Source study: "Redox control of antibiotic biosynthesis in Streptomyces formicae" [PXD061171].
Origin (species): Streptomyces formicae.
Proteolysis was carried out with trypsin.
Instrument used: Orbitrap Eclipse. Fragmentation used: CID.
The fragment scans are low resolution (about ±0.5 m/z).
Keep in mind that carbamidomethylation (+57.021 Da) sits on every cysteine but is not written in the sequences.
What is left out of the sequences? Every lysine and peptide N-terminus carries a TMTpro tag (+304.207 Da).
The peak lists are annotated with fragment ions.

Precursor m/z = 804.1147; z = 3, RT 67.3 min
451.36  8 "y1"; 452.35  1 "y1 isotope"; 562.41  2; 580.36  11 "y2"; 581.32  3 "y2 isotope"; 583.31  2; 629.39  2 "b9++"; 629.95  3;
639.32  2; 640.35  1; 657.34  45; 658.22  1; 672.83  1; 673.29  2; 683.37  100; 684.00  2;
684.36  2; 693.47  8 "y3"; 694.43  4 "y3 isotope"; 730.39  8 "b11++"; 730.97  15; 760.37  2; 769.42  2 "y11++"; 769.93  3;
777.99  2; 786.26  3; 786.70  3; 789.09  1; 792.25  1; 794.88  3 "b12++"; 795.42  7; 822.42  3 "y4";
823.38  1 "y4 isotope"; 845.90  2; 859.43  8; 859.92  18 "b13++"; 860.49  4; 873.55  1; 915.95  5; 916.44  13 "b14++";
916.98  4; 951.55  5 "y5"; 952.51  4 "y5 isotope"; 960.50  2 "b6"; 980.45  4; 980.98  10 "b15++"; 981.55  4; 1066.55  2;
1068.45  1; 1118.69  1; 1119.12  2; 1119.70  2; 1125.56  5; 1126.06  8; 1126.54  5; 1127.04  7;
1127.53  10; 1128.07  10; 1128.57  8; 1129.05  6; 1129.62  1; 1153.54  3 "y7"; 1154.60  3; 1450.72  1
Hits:
1. ARLEVSPSISDEELEK (confidence 99%)
Chemical formula: C92[13C]14H178N22[15N]4O36 | Intensity explained: 26% | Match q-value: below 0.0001 | Order not fixed by the main ion series: A1-V5, P7-I9, S10-D11